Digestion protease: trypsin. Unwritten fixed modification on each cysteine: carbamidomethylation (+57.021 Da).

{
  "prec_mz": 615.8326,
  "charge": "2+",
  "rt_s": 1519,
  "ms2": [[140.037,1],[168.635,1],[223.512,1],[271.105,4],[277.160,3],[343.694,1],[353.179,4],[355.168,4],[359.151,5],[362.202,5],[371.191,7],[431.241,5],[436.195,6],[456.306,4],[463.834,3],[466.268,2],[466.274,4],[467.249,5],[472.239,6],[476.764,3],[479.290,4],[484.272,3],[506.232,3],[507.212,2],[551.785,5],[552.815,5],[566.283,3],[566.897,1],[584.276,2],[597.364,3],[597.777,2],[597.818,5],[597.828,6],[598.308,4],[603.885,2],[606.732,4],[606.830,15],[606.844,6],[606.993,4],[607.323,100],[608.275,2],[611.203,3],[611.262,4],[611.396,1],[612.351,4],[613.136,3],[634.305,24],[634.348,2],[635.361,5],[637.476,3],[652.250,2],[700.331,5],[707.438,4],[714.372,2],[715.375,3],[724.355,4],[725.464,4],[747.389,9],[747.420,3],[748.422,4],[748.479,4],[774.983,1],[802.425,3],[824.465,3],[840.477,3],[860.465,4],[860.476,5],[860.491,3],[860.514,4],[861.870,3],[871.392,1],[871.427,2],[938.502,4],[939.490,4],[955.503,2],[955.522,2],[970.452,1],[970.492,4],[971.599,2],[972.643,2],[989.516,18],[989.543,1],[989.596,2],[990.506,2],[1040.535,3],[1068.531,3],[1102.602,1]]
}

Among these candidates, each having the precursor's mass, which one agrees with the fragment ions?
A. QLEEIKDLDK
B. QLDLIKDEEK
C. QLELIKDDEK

Answer: C

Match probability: 99%
Labelled peaks:
353.179,b3-H2O
371.191,b3
466.268,b4-H2O
467.249,b4-NH3
472.239,int. IKDD
484.272,b4
597.364,b5
606.830,precursor-H2O^2+
607.323,precursor-NH3^2+
634.305,y5
707.438,b6-H2O
725.464,b6
747.389,y6
840.477,b7
860.476,y7
955.503,b8
989.516,y8
1102.602,y9